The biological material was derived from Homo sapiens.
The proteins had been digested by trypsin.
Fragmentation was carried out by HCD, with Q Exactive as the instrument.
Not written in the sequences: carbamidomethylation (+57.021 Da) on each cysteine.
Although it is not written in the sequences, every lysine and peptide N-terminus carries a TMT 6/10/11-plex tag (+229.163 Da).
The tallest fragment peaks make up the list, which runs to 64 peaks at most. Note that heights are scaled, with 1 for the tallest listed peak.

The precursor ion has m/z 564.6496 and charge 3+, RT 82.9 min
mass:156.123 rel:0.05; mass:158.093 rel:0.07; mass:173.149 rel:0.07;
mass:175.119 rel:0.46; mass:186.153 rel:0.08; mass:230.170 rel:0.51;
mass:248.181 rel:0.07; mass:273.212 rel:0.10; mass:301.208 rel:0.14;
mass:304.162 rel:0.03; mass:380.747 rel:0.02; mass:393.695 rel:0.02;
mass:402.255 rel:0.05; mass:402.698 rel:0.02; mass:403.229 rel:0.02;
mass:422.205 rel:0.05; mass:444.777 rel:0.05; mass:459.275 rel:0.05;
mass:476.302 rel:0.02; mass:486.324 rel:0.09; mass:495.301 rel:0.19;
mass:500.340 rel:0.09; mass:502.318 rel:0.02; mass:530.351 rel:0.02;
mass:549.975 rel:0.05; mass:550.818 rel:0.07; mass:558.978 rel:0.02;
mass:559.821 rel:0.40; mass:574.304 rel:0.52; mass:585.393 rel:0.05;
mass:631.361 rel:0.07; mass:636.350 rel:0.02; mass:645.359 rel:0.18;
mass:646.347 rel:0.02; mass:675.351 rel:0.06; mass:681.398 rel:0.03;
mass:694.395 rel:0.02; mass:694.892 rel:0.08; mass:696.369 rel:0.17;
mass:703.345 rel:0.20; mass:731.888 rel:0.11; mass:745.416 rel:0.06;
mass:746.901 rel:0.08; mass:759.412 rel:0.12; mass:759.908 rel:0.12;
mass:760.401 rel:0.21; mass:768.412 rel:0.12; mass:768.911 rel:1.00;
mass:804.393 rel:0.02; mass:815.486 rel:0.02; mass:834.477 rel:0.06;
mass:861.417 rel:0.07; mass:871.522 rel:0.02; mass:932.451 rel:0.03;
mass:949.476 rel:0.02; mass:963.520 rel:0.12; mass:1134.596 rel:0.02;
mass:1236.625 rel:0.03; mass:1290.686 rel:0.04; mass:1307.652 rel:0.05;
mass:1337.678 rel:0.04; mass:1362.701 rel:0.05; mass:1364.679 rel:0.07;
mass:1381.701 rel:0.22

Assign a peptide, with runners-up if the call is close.
ATGDETGAKVER, confident

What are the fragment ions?
y1-NH3 (158.093), y1 (175.119), cleaved tag (230.170), a1 (273.212), b1 (301.208), y2 (304.162), y4++ (380.747), b2 (402.255), y3 (403.229), y6++ (444.777), b3 (459.275), int GAK (486.324), y7++ (495.301), y8-H2O++ (550.818), p-NH3+++ (558.978), y8++ (559.821), b4 (574.304), int GAKV (585.393), b9-H2O++ (636.350), b9++ (645.359), a5 (675.351), b10++ (694.892), y11++ (696.369), b5 (703.345), b11++ (759.412), b11++ iso1 (759.908), b6 (804.393), b7 (861.417), y6-NH3 (871.522), b8 (932.451), y10 (1290.686)

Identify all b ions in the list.
b1, b2, b3, b4, b5, b6, b7, b8, b9, b10 and b11.

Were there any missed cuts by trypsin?
1, on the C-terminal side of K9.

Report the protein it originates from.
Small ribosomal subunit protein eS1 (RPS3A, P61247), residues 241 to 252.